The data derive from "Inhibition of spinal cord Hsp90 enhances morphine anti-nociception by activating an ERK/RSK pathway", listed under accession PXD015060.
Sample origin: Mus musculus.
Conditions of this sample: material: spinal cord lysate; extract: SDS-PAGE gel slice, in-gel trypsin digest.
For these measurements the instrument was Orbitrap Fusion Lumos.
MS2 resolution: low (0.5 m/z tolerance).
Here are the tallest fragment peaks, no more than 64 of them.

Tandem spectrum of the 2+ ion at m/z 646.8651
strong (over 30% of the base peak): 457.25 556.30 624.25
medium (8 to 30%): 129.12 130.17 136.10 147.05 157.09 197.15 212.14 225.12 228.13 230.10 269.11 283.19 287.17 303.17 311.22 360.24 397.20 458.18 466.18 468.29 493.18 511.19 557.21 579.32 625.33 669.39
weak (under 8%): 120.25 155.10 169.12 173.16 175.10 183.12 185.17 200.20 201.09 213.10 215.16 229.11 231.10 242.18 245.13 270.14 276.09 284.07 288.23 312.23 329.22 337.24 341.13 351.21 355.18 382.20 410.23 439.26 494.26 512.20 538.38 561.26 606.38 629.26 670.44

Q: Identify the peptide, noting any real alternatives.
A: [Ammonia-loss]-QIGDNLIVPGGVK [very strong]

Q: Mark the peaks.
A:
ion	m/z
y1-18	129.12
y1	147.05
a2	197.15
b2	225.12
y2-18	228.13
y3	303.17
y4	360.24
b4	397.20
y5-18	439.26
y5	457.25
y5+i	458.18
b5-18	493.18
b5	511.19
b5+i	512.20
y6	556.30
y6+i	557.21
b6	624.25
b6+i	625.33
y7	669.39
y7+i	670.44

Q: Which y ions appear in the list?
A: y1, y3, y4, y5, y6 and y7.

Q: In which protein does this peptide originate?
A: Dihydropyrimidinase-related protein 3 (Dpysl3, Q62188), residues 44 to 56.

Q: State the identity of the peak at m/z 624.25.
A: Identity of m/z 624.25: b6 - the first 6 residues (QIGDNL), charge 1+.